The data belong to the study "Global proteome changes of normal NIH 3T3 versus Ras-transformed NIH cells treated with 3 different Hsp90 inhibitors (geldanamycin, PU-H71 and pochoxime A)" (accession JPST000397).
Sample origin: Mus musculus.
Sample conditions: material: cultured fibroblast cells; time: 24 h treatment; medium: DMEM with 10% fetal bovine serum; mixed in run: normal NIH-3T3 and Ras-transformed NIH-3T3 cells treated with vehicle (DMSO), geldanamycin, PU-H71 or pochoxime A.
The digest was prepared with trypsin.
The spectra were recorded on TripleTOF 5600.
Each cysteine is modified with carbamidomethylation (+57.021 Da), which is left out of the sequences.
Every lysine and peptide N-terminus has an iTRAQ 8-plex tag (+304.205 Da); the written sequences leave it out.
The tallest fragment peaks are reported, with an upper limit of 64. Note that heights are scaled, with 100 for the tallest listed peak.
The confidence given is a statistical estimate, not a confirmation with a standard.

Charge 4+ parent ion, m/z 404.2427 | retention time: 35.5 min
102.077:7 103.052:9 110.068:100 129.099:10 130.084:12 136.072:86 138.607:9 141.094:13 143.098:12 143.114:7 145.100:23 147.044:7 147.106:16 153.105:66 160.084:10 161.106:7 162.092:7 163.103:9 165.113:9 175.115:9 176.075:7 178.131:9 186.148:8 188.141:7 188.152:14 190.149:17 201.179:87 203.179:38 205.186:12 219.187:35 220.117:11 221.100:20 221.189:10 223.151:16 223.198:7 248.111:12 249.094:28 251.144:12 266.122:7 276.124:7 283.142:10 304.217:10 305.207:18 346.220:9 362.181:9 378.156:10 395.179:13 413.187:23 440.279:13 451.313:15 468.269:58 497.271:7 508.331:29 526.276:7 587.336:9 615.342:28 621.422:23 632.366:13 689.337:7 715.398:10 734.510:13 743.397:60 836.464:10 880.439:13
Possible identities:
  YFQHLLGK 99%
Monoisotopic mass: 1612.9551 Da | Mass error: -8.3 ppm | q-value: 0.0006 | Residues whose order the peaks leave open: none
Peak labels:
102.077 7 unknown
103.052 9 unknown
110.068 100 imm(H)
129.099 10 unknown
130.084 12 unknown
136.072 86 imm(Y)
138.607 9 unknown
141.094 13 unknown
143.098 12 unknown
143.114 7 unknown
145.100 23 unknown
147.044 7 unknown
147.106 16 unknown
153.105 66 unknown
160.084 10 unknown
161.106 7 unknown
162.092 7 unknown
163.103 9 unknown
165.113 9 unknown
175.115 9 unknown
176.075 7 unknown
178.131 9 unknown
186.148 8 unknown
188.141 7 unknown
188.152 14 unknown
190.149 17 unknown
201.179 87 unknown
203.179 38 unknown
205.186 12 unknown
219.187 35 unknown
220.117 11 unknown
221.100 20 unknown
221.189 10 unknown
223.151 16 unknown
223.198 7 unknown
248.111 12 unknown
249.094 28 unknown
251.144 12 unknown
266.122 7 unknown
276.124 7 unknown
283.142 10 unknown
304.217 10 unknown
305.207 18 tag ion
346.220 9 unknown
362.181 9 unknown
378.156 10 unknown
395.179 13 unknown
413.187 23 internal FQH
440.279 13 a1
451.313 15 y1
468.269 58 b1
497.271 7 b5²⁺
508.331 29 y2
526.276 7 internal FQHL
587.336 9 a2
615.342 28 b2
621.422 23 y3
632.366 13 unknown
689.337 7 unknown
715.398 10 a3
734.510 13 y4
743.397 60 b3
836.464 10 unknown
880.439 13 b4